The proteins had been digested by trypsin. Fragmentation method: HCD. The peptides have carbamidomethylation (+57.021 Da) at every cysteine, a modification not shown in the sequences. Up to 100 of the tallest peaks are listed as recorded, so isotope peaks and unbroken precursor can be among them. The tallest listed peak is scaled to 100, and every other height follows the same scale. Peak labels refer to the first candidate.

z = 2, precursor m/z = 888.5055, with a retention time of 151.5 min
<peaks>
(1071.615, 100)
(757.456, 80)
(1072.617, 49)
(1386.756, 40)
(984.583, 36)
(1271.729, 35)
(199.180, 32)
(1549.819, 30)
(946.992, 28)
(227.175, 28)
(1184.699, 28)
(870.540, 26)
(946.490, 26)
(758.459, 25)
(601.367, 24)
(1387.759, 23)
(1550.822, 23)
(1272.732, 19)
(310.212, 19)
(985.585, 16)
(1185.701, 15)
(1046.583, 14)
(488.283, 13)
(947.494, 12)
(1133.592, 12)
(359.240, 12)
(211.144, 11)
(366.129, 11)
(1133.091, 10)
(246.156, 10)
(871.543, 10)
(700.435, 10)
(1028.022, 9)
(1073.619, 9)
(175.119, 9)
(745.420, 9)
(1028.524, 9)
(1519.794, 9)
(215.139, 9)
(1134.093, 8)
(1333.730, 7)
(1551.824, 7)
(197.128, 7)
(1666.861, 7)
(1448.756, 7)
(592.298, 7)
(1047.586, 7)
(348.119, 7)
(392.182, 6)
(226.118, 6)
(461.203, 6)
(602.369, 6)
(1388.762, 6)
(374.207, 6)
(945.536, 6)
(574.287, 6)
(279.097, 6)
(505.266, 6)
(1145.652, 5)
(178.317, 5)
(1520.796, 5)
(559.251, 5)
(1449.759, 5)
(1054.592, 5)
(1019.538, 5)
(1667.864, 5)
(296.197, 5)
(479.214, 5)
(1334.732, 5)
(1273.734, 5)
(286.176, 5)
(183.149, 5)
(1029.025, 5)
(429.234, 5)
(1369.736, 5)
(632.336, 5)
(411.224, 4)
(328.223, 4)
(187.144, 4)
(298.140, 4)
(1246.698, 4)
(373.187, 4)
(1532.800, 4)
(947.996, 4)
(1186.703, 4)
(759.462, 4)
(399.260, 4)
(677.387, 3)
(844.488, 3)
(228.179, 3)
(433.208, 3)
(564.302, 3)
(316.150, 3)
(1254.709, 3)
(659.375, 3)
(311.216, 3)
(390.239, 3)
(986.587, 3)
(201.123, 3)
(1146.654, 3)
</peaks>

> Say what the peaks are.
ion	m/z
y1	175.119
y2	246.156
y3	359.240
y4	488.283
y5	601.367
y6	700.435
y7	757.456
y8	870.540
y9	984.583
y10	1071.615
y11	1184.699
y12	1271.729
y13	1386.756
y14	1549.819
b2	227.175
b3	390.239
b4	505.266
b5	592.298
b9	1019.538
y10-NH3	1054.592
y12-NH3	1254.709
y13-NH3	1369.736
y14-NH3	1532.800
b5-H2O	574.287
a2	199.180
a5	564.302
internal SL	201.123
internal YD	279.097
internal DSL-H2O	298.140
internal DSL	316.150
internal YDS-H2O	348.119
internal YDS	366.129
internal LYD	392.182
internal LYDS	479.214
b2 13C	228.179
y5 13C	602.369
y7 13C	758.459
y7 13C2	759.462
y8 13C	871.543
y9 13C	985.585
y9 13C2	986.587
y10 13C	1072.617
y10 13C2	1073.619
y11 13C	1185.701
y11 13C2	1186.703
y12 13C	1272.732
y12 13C2	1273.734
y13 13C	1387.759
y13 13C2	1388.762
y14 13C	1550.822
y14 13C2	1551.824

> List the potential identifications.
  LLYDSLSNLGVLEIAR: 90%

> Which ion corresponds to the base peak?
At m/z 1071.615: y10, corresponding to the last 10 residues (SNLGVLEIAR), charge 1+.

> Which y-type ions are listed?
y1, y2, y3, y4, y5, y6, y7, y8, y9, y10, y11, y12, y13 and y14.

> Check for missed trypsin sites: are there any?
No missed sites.